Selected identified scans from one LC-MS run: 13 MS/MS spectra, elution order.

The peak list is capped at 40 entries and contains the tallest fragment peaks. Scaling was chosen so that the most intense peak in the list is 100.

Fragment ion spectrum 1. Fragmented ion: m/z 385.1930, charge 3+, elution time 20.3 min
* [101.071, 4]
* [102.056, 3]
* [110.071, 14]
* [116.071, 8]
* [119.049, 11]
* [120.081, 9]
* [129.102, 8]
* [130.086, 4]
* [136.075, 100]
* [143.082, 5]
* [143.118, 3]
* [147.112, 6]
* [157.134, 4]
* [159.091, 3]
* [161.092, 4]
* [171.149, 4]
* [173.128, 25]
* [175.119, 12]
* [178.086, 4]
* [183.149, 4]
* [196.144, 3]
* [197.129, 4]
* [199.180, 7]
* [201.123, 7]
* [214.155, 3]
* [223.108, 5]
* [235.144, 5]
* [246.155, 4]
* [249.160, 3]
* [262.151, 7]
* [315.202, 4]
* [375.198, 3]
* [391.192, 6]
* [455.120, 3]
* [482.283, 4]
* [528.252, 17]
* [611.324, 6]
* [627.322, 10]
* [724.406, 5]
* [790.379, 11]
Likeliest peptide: YSIYVHESR 0.99
Mods: none
Elemental formula: C52H76N14O16
Calculated monoisotopic mass: 1152.5564 Da
Fragment assignments:
imm E: 102.056
imm H: 110.071
imm Y: 136.075
int(SI-CO): 173.128
y1+: 175.119
int(SI): 201.123
a2+: 223.108
y2+: 262.151
y3+: 391.192
y4+: 528.252
y5+: 627.322
y6+: 790.379

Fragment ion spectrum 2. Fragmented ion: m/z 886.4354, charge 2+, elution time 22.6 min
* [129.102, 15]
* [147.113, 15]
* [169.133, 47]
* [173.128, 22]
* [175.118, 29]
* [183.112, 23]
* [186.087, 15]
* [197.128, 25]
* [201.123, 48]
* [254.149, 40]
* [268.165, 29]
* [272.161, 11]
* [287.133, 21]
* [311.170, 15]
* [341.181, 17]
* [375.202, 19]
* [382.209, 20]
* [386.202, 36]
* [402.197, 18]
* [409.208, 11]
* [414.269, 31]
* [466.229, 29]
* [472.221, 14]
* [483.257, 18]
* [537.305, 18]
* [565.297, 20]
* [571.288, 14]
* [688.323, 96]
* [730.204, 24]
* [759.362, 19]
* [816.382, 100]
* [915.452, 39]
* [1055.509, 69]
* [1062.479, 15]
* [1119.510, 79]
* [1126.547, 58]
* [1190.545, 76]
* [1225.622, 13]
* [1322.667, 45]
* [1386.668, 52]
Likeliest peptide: VTANPVAGM[Oxidation]VGAPSEAER 0.99
Mods: oxidation on M9
Elemental formula: C73H122N22O27S
Calculated monoisotopic mass: 1770.8570 Da
Fragment assignments:
int(PV-CO): 169.133
a2+: 173.128
y1+: 175.118
b2-H2O+: 183.112
int(AN): 186.087
int(PV): 197.128
b2+: 201.123
b3-H2O+: 254.149
int(PVA): 268.165
b3+: 272.161
y2-NH3+: 287.133
int(NPV): 311.170
y3+: 375.202
int(ANPV): 382.209
b4+: 386.202
b5-NH3+: 466.229
int(PVAGM[Oxidation]): 472.221
b5+: 483.257
b6-NH3+: 565.297
int(PVAGM[Oxidation]V): 571.288
y6+: 688.323
y7+: 759.362
y8+: 816.382
y9+: 915.452
y11-CH4SO+: 1055.509
y10+: 1062.479
y11+: 1119.510
y12-CH4SO+: 1126.547
y12+: 1190.545
y13-CH4SO+: 1225.622
y14-CH4SO+: 1322.667
y14+: 1386.668

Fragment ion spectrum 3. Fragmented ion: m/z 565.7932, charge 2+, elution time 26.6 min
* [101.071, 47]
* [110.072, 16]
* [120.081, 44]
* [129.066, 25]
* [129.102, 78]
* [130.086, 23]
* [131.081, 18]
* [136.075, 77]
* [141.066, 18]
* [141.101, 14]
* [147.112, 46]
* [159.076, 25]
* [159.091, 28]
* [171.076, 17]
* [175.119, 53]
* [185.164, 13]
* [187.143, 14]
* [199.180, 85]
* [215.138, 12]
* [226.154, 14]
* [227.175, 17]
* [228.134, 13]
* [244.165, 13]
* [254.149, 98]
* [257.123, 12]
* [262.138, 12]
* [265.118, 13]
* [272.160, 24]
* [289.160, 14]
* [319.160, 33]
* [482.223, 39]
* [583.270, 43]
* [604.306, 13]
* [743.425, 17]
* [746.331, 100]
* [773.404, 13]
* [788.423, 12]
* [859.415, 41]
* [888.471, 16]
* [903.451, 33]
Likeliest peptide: GTLIYTYGDK 0.90
Mods: none
Elemental formula: C52H79N11O17
Calculated monoisotopic mass: 1129.5655 Da
Fragment assignments:
y1-H2O+: 129.102
y1-NH3+: 130.086
a2+: 131.081
imm Y: 136.075
b2-H2O+: 141.066
y1+: 147.112
b2+: 159.076
int(TL-CO): 187.143
int(LI-CO): 199.180
int(TL): 215.138
int(LI): 227.175
a3+: 244.165
b3-H2O+: 254.149
y2+: 262.138
int(YT): 265.118
b3+: 272.160
y3+: 319.160
y4+: 482.223
y5+: 583.270
y6+: 746.331
y7+: 859.415

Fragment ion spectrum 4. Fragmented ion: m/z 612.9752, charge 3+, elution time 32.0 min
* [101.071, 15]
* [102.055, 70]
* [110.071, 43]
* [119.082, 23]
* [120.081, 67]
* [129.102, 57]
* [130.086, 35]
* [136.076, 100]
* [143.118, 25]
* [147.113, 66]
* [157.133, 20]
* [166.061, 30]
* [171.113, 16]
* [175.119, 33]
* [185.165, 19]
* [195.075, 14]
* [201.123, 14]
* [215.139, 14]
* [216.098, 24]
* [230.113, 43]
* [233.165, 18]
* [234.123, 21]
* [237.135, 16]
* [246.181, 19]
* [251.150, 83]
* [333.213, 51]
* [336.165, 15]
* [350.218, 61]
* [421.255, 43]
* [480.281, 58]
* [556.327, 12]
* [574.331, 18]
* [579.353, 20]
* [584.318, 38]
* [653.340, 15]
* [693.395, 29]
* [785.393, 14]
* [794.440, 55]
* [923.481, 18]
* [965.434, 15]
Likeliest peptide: IHVAYSNEETNVFSVK 0.99
Mods: none
Elemental formula: C82H125N21O27
Calculated monoisotopic mass: 1835.9054 Da
Fragment assignments:
imm E: 102.055
imm H: 110.071
imm F: 120.081
y1-H2O+: 129.102
y1-NH3+: 130.086
imm Y: 136.076
int(VA-CO): 143.118
y1+: 147.113
int(VA): 171.113
int(TN): 216.098
int(HV): 237.135
y2+: 246.181
b2+: 251.150
y3+: 333.213
b3+: 350.218
b4+: 421.255
y4+: 480.281
a5+: 556.327
y5+: 579.353
b5+: 584.318
b6-H2O+: 653.340
y6+: 693.395
b7+: 785.393
y7+: 794.440
y8+: 923.481

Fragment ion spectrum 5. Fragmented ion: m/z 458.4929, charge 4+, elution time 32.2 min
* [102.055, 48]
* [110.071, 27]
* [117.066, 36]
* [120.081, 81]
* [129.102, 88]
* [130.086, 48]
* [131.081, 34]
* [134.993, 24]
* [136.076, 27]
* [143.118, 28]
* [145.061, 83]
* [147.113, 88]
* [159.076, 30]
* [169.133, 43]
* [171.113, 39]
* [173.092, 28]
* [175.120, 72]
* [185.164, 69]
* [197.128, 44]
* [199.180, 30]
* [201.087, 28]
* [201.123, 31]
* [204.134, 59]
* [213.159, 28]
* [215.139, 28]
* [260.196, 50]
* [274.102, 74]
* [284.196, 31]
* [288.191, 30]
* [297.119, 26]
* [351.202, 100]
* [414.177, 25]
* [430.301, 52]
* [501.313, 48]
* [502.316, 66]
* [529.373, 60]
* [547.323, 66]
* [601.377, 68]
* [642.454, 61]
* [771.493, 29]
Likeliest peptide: QADPHSHAVILDPVFGK 0.90
Mods: none
Elemental formula: C83H127N23O24
Calculated monoisotopic mass: 1829.9424 Da
Fragment assignments:
imm H: 110.071
imm F: 120.081
y1-H2O+: 129.102
y1-NH3+: 130.086
y1+: 147.113
y2+: 204.134
int(AVI): 284.196
b3-H2O+: 297.119
y3+: 351.202
b8-NH3++: 414.177
y5+: 547.323

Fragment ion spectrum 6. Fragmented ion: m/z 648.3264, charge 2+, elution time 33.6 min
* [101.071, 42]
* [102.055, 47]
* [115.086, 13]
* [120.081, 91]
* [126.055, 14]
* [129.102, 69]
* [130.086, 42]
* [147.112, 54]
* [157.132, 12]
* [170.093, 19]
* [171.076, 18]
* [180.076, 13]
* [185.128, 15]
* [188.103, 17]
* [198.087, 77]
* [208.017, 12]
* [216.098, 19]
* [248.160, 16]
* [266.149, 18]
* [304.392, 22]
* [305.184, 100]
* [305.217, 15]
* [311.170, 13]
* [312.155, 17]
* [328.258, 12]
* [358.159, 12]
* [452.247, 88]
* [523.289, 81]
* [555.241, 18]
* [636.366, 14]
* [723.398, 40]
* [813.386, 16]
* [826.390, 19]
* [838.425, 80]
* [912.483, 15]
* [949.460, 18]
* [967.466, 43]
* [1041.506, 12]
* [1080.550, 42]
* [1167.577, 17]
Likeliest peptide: QSLEDSIAFGTK 0.99
Mods: none
Elemental formula: C56H90N14O21
Calculated monoisotopic mass: 1294.6405 Da
Fragment assignments:
a1+: 101.071
imm E: 102.055
imm F: 120.081
y1-H2O+: 129.102
y1-NH3+: 130.086
y1+: 147.112
int(IA-CO): 157.132
int(IA): 185.128
a2+: 188.103
b2-H2O+: 198.087
b2+: 216.098
y2+: 248.160
y3+: 305.184
b3-H2O+: 311.170
b3-NH3+: 312.155
int(LED): 358.159
y4+: 452.247
y5+: 523.289
b5-H2O+: 555.241
y6+: 636.366
y7+: 723.398
b8-H2O+: 826.390
y8+: 838.425
y9-H2O+: 949.460
y9+: 967.466
y10+: 1080.550
y11+: 1167.577

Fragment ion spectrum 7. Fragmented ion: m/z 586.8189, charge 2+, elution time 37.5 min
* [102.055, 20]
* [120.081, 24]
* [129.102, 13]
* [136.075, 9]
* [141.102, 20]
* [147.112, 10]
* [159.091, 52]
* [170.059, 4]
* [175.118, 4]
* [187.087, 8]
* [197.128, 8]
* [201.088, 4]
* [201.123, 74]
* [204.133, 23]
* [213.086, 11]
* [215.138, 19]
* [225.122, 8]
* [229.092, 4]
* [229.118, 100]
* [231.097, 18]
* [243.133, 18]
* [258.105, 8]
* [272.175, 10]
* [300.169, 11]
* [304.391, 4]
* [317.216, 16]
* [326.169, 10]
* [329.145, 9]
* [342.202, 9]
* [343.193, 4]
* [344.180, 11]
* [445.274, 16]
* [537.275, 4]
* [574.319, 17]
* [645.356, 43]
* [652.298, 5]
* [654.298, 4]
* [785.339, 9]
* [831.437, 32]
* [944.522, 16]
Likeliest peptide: VELWAEGALGK 0.99
Mods: none
Elemental formula: C54H85N13O16
Calculated monoisotopic mass: 1171.6237 Da
Fragment assignments:
imm E: 102.055
y1-H2O+: 129.102
y1+: 147.112
imm W: 159.091
int(AE): 201.088
a2+: 201.123
y2+: 204.133
int(EL-CO): 215.138
int(EL-H2O): 225.122
b2+: 229.118
int(EL): 243.133
int(LW-CO): 272.175
int(LW): 300.169
y3+: 317.216
int(AEGA): 329.145
b3+: 342.202
y5+: 445.274
y6+: 574.319
y7+: 645.356
y8+: 831.437
y9+: 944.522

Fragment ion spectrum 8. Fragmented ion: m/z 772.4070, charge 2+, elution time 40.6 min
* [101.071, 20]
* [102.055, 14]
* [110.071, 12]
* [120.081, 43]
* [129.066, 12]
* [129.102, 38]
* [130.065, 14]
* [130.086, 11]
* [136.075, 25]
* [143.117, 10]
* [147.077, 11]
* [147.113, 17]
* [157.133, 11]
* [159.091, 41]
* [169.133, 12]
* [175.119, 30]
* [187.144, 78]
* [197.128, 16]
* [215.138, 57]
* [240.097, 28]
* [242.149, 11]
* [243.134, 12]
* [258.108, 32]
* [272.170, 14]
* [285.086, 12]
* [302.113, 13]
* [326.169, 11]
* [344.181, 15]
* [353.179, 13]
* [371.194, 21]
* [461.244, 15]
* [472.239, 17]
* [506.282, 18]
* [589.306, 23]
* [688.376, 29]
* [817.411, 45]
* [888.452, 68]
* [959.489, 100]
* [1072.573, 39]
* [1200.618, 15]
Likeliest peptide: TLEQLAAEVQSGAAR 0.99
Mods: none
Elemental formula: C64H110N20O24
Calculated monoisotopic mass: 1542.8002 Da
Fragment assignments:
imm Q: 101.071
imm E: 102.055
int(GA): 129.066
y1+: 175.119
a2+: 187.144
b2-H2O+: 197.128
b2+: 215.138
int(EQ-H2O): 240.097
int(QL): 242.149
int(LE): 243.134
int(EQ): 258.108
b3-H2O+: 326.169
b3+: 344.181
int(LEQ-H2O): 353.179
int(LEQ): 371.194
y5+: 461.244
b4+: 472.239
y6+: 589.306
y7+: 688.376
y8+: 817.411
y9+: 888.452
y10+: 959.489
y11+: 1072.573

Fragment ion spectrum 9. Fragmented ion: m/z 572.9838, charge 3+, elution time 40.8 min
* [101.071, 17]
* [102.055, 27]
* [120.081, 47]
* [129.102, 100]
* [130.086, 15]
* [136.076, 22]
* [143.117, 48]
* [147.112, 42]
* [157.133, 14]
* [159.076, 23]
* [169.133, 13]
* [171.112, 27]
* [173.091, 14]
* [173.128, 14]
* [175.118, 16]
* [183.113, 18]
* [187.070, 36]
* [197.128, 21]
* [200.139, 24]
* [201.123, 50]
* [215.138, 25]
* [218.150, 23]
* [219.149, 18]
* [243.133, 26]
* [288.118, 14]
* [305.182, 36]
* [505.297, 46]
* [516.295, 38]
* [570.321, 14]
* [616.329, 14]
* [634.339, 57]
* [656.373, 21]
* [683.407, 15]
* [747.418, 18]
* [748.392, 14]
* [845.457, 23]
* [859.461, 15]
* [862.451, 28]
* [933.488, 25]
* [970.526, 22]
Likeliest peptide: AKIEQLTADIESLSAK 0.99
Mods: none
Elemental formula: C74H129N19O27
Calculated monoisotopic mass: 1715.9305 Da
Fragment assignments:
imm Q: 101.071
imm E: 102.055
y1-H2O+: 129.102
y1-NH3+: 130.086
y1+: 147.112
int(SA): 159.076
int(TA): 173.091
b2-NH3+: 183.113
int(AD): 187.070
int(LT-H2O): 197.128
b2+: 200.139
y2-NH3+: 201.123
int(LT): 215.138
y2+: 218.150
int(IE): 243.133
int(TAD): 288.118
y3+: 305.182
y5+: 505.297
b5+: 570.321
y6-H2O+: 616.329
y6+: 634.339
b6+: 683.407
y7+: 747.418
y8+: 862.451
y9+: 933.488
b9+: 970.526

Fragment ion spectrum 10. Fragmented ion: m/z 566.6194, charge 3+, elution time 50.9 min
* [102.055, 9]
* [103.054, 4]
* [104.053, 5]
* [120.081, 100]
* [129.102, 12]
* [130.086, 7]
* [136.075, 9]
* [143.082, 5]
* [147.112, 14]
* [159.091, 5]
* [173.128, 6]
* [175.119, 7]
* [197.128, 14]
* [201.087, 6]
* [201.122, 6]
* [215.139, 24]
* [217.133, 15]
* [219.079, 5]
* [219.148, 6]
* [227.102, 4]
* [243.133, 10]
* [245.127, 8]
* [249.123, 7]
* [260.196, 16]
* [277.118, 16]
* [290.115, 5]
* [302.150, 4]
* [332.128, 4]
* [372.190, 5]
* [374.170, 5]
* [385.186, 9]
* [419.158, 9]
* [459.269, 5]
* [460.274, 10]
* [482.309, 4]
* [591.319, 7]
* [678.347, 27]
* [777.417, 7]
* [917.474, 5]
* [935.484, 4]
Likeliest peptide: ELFEPFGTVSMAEIK 0.99
Mods: none
Elemental formula: C78H120N16O24S
Calculated monoisotopic mass: 1696.8382 Da
Fragment assignments:
a1+: 102.055
imm M: 104.053
imm F: 120.081
y1-H2O+: 129.102
y1-NH3+: 130.086
y1+: 147.112
int(TV-CO): 173.128
int(AE): 201.087
int(TV): 201.122
a2+: 215.139
int(PF-CO): 217.133
int(SM): 219.079
int(EP): 227.102
b2+: 243.133
int(PF): 245.127
int(FE-CO): 249.123
y2+: 260.196
int(FE): 277.118
int(SMA): 290.115
int(PFG): 302.150
int(MAE): 332.128
b3-H2O+: 372.190
int(FEP): 374.170
int(SMAE): 419.158
y4+: 460.274
y5+: 591.319
y6+: 678.347
y7+: 777.417
y9-H2O+: 917.474
y9+: 935.484

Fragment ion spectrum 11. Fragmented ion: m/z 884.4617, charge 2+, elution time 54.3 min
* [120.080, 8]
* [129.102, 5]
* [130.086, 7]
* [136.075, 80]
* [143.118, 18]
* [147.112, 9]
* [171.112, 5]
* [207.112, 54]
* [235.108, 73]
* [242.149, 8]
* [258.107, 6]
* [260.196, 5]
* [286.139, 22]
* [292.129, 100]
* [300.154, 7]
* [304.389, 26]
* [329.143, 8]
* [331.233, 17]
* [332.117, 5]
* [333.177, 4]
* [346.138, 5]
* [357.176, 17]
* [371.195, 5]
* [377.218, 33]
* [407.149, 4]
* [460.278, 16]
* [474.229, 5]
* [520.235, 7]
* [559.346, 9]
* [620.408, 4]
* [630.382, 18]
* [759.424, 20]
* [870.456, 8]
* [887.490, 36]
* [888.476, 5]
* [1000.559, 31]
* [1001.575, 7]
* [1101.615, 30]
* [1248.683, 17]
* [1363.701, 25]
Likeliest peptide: YAGLDFTIQEAVEAIK 0.99
Mods: none
Elemental formula: C81H126N18O26
Calculated monoisotopic mass: 1766.9091 Da
Fragment assignments:
imm F: 120.080
y1-H2O+: 129.102
y1-NH3+: 130.086
imm Y: 136.075
int(GL-CO): 143.118
y1+: 147.112
int(GL): 171.112
a2+: 207.112
b2+: 235.108
int(IQ): 242.149
int(QE): 258.107
y2+: 260.196
int(GLD): 286.139
b3+: 292.129
int(EAV): 300.154
int(QEA): 329.143
y3+: 331.233
int(AGLD): 357.176
int(IQE): 371.195
y4+: 460.278
b5+: 520.235
y5+: 559.346
y6+: 630.382
y7+: 759.424
y8-NH3+: 870.456
y8+: 887.490
y9+: 1000.559
y10+: 1101.615
y11+: 1248.683
y12+: 1363.701

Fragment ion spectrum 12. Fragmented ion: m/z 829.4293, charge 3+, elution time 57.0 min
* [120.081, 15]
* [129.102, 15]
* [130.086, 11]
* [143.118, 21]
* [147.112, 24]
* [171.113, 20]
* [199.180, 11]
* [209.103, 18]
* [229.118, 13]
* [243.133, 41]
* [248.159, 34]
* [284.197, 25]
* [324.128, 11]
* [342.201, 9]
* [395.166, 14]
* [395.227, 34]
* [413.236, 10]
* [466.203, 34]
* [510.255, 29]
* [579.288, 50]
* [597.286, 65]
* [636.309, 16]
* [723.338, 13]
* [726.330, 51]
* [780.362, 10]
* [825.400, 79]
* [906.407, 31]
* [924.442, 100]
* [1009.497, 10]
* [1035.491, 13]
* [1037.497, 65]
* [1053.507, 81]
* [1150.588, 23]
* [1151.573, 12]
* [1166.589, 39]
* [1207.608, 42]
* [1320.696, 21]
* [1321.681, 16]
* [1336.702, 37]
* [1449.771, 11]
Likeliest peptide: AHDAALGSGSGIIGLLEVVESDFTK 0.99
Mods: none
Elemental formula: C109H176N28O38
Calculated monoisotopic mass: 2485.2700 Da
Fragment assignments:
imm F: 120.081
y1-H2O+: 129.102
y1-NH3+: 130.086
int(LG-CO): 143.118
y1+: 147.112
int(LG): 171.113
b2+: 209.103
int(EV): 229.118
int(LE): 243.133
y2+: 248.159
int(GII): 284.197
b3+: 324.128
int(LEV): 342.201
b4+: 395.166
y3+: 395.227
int(GLLE): 413.236
b5+: 466.203
y4+: 510.255
b6+: 579.288
y5+: 597.286
b7+: 636.309
b8+: 723.338
y6+: 726.330
b9+: 780.362
y7+: 825.400
b11-H2O+: 906.407
a12+: 1009.497
y9-H2O+: 1035.491
b12+: 1037.497
y9+: 1053.507
b13+: 1150.588
y10+: 1166.589
b14+: 1207.608
b15+: 1320.696
y12+: 1336.702
y13+: 1449.771

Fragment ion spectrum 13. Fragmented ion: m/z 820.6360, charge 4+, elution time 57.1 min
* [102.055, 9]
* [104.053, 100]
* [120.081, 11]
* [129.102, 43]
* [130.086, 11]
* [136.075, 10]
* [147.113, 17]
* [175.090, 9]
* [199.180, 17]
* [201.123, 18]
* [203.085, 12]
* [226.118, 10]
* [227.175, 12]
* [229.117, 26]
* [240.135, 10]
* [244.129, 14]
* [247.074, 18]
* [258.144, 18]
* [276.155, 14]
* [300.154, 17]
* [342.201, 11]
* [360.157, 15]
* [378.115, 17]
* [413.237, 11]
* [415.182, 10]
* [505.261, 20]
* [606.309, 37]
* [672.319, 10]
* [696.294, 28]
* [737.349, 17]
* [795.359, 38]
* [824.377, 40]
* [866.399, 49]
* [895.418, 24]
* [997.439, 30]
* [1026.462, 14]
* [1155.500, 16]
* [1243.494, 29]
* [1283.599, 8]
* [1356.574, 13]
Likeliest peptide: SEEHGGVVAMMDLLIADLDKEMASMTTQEK 0.99
Mods: none
Elemental formula: C136H227N35O50S4
Calculated monoisotopic mass: 3278.5179 Da
Fragment assignments:
imm E: 102.055
imm M: 104.053
y1-H2O+: 129.102
y1-NH3+: 130.086
y1+: 147.113
int(AM-CO): 175.090
int(LL-CO): 199.180
int(DL-CO): 201.123
int(AM): 203.085
int(LL): 227.175
int(DL): 229.117
y4-H2O++: 244.129
int(MD): 247.074
y2-H2O+: 258.144
y2+: 276.155
int(IAD): 300.154
int(DLL): 342.201
int(MDL): 360.157
int(MMD): 378.115
int(LIAD): 413.237
int(ADLD): 415.182
y4+: 505.261
y5+: 606.309
b7+: 696.294
y6+: 737.349
b8+: 795.359
y7+: 824.377
b9+: 866.399
y8+: 895.418
b10+: 997.439
y9+: 1026.462
y10+: 1155.500
y11+: 1283.599

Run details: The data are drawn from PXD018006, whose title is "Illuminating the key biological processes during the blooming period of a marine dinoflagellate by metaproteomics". The sample derives from Prorocentrum donghaiense. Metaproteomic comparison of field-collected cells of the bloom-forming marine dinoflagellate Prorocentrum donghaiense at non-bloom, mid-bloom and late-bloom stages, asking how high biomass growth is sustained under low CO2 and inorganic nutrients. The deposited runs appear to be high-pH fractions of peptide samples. The digest was prepared with trypsin. The fragmentation method was HCD, and the measurements were made on Q Exactive HF.